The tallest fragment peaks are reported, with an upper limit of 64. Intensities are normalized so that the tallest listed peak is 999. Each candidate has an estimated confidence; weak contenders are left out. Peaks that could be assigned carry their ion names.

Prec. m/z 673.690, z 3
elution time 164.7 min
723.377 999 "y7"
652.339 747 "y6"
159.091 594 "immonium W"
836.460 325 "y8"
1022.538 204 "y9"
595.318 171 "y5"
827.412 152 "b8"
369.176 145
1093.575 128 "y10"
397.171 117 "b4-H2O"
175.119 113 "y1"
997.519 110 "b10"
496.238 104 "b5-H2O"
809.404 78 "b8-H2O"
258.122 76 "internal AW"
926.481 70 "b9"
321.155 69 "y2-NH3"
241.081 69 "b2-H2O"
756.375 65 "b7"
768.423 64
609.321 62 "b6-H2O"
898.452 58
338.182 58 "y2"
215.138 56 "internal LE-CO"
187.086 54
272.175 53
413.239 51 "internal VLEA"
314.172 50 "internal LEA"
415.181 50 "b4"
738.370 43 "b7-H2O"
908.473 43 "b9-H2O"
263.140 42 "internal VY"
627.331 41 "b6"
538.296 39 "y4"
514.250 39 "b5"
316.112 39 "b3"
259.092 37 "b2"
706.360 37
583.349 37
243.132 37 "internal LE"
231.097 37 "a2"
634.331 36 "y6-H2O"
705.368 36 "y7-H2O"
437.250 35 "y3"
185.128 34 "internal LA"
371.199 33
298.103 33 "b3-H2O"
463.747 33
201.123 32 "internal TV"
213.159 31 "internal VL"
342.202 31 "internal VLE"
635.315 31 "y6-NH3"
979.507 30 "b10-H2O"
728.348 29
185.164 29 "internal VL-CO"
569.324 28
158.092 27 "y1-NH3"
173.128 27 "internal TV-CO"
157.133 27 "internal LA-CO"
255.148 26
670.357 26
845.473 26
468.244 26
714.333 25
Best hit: EEGVVLEAVAWLAGGTVYR
Confidence: high
Chemical formula: C92H143N23O28 | Calculated monoisotopic mass: 2018.0473 Da | Protein: Immunoglobulin superfamily member 8 (Igsf8, Q8R366) | Residues: 434-452 | Organism: Mus musculus | Order taken from the database: none

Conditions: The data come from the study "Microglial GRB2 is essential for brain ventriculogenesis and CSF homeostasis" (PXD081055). Sample from Mus musculus. Experimental condition: material: whole brain; genotype: wild type (Grb2 fl/fl control). Protein digestion was performed with trypsin. Fragmentation by HCD; spectra measured on Q Exactive Plus.